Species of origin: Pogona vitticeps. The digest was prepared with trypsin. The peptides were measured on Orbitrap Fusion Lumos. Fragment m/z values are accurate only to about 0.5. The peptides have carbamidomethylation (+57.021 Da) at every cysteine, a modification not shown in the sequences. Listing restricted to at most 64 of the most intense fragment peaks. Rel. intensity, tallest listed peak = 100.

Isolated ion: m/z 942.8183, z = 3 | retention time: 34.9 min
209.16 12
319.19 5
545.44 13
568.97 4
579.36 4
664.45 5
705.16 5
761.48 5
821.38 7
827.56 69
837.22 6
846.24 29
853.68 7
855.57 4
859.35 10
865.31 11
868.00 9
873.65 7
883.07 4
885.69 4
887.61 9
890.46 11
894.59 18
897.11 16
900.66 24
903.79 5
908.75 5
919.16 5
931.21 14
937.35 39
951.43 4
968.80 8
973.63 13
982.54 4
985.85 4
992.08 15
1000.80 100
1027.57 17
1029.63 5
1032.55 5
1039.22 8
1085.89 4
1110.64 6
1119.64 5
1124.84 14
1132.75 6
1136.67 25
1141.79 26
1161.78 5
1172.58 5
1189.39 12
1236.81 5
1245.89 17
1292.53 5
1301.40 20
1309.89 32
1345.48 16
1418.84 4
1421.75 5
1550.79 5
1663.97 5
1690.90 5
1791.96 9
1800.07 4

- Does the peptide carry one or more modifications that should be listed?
  No, none.

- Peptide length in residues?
  Number of residues: 26.

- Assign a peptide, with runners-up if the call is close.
  HAQLESSHHPRQPGKPPDPGQPTLSK [near certain, 99%]

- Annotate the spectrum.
  209.16 -> b2, 319.19 -> b3-H2O, 545.44 -> y5, 568.97 -> y11++, 579.36 -> b5, 705.16 -> b12++, 827.56 -> y8, 846.24 -> b15++, 865.31 -> b24+++, 885.69 -> b16-H2O++, 890.46 -> b8, 894.59 -> b16++, 900.66 -> y17++, 1000.80 -> b18++, 1027.57 -> b9, 1119.64 -> y11-NH3, 1124.84 -> y21++, 1132.75 -> b21-H2O++, 1136.67 -> y11, 1141.79 -> b21++, 1189.39 -> y22++, 1236.81 -> y23-H2O++, 1245.89 -> y23++, 1309.89 -> y24++, 1345.48 -> y25++, 1418.84 -> y14, 1690.90 -> b15, 1800.07 -> y17

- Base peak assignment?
  The annotation at m/z 1000.80 is b18++, which stands for the first 18 residues (HAQLESSHHPRQPGKPPD), charge 2+.

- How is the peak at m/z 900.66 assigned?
  At m/z 900.66 the ion is y17++, which denotes the last 17 residues (PRQPGKPPDPGQPTLSK), charge 2+.

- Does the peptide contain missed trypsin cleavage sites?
  The peptide has 1, after R11.

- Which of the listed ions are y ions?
  y5, y8, y11, y14, y17, y21, y22, y23, y24 and y25.